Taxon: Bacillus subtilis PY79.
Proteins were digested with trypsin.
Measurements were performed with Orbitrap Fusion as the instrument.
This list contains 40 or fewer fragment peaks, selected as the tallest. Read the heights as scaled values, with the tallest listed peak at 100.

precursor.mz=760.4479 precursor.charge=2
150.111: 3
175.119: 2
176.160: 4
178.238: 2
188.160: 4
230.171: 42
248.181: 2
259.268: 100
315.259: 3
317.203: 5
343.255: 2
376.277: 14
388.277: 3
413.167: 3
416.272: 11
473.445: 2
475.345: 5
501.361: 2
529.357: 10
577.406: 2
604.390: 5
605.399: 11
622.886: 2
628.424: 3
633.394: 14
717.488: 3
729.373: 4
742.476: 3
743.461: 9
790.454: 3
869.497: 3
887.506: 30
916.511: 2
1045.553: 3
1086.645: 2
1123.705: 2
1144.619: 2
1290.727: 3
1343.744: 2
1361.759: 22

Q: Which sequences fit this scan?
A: AGFK(tmt)PGEEVK(tmt) (confident, 99%)

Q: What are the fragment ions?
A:
376.277 y1
475.345 y2
604.390 y3
790.454 y5
887.506 y6
622.886 y7++
633.394 b4
916.511 b7
1045.553 b8
1144.619 b9
869.497 y6-H2O
605.399 a4
413.167 PGEE internal
230.171 whole tag

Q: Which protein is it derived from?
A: Enolase (eno, P37869), residues 229 to 238.

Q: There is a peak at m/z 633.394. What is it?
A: The ion b4 accounts for m/z 633.394: the first 4 residues (AGFK), charge 1+.